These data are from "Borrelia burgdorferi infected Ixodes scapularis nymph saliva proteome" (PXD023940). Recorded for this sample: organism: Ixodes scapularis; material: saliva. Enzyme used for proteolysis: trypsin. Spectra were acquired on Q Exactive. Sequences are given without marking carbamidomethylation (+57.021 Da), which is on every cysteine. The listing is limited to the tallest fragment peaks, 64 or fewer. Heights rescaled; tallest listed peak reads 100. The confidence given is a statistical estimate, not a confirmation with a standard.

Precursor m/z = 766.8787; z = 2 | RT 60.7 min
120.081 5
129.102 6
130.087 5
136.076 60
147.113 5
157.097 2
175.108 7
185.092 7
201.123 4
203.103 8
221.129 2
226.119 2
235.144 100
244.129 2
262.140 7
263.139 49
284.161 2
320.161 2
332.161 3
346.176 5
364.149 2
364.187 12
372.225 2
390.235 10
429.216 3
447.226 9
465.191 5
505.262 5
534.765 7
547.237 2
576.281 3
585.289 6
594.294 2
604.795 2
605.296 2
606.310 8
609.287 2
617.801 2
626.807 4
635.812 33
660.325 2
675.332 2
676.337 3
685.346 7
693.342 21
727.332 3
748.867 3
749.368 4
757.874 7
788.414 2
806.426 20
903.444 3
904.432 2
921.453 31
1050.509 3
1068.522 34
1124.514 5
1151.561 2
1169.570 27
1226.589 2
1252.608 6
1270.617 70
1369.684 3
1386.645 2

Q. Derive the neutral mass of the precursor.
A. Evaluating 2 × (m/z − 1.00728) gives 1531.743 Da.

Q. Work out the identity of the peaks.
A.
147.113  y1+
262.140  y2+
390.235  y3+
505.262  y4+
606.310  y5+
693.342  y6+
806.426  y7+
921.453  y8+
1068.522  y9+
534.765  y9++
1169.570  y10+
585.289  y10++
1270.617  y11+
635.812  y11++
1369.684  y12+
685.346  y12++
263.139  b2+
364.187  b3+
727.332  b6+
1386.645  b12+
129.102  y1-H2O+
130.087  y1-NH3+
244.129  y2-H2O+
372.225  y3-H2O+
675.332  y6-H2O+
788.414  y7-H2O+
903.444  y8-H2O+
904.432  y8-NH3+
1050.509  y9-H2O+
1151.561  y10-H2O+
576.281  y10-H2O++
1252.608  y11-H2O+
626.807  y11-H2O++
676.337  y12-H2O++
346.176  b3-H2O+
447.226  b4-H2O+
594.294  b5-H2O+
235.144  a2+
757.874  precursor-H2O++
175.108  int TT-CO
185.092  int TT-H2O
201.123  int VT
203.103  int TT
364.149  int TFD
120.081  F immonium
136.076  Y immonium

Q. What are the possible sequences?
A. YVTTFDLSTDKDK - 0.99

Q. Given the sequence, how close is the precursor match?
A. m/z calculated: 766.8776. Resulting error: +1.5 ppm.

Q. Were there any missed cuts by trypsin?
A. Count: 1. Location: after K11.

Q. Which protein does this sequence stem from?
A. Putative vitellogenin-2 (A0A4D5RGL4, Ixodes scapularis), residues 306 to 318 (not unique: other genes encoding it, 2).